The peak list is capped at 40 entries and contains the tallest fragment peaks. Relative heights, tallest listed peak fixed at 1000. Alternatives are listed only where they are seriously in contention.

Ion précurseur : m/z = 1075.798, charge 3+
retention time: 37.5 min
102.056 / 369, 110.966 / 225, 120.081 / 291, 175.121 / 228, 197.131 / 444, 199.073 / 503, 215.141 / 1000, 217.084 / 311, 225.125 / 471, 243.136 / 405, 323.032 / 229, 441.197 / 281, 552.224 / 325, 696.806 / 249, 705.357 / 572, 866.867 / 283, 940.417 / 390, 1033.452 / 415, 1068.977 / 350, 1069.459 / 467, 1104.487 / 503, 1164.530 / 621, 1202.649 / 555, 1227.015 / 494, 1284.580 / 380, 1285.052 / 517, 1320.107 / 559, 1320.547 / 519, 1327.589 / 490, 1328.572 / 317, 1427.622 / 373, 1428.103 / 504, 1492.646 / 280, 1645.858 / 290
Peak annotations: 175.121 y1, 705.357 y6, 1164.530 y11, 1327.589 y12, 866.867 y15(2+), 940.417 y16(2+), 1033.452 y17(2+), 1068.977 y18(2+), 1104.487 y19(2+), 1227.015 y21(2+), 1427.622 y25(2+), 243.136 b2, 225.125 b2-H2O, 441.197 b4-H2O, 1328.572 b12-H2O, 102.056 a1, 215.141 a2, 199.073 internal ES-H2O, 217.084 internal ES, 120.081 imm(F)
Peptide candidates:
1. ELESEANNMAAWFQNYYGGTEDGSEEKR (90%)
Modifications: none; Molecular formula: C137H197N37O52S; Explained intensity: 61%; Protein's organism: Acididesulfobacillus acetoxydans; Order not shown by the fragments: E1-L2, S4-N7, N8-M9, Q14-Y16, G18-D22, G23-K27

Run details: The analysed material came from Acididesulfobacillus acetoxydans. Conditions of this sample: strain: DSM 29876; material: cells; medium: anoxic basal medium with glycerol and yeast extract; time: mid-exponential phase; treatment: nitrate as electron acceptor (20 mM nitrate). Protease used: trypsin. Instrument: Orbitrap Exploris 480; fragmentation: HCD.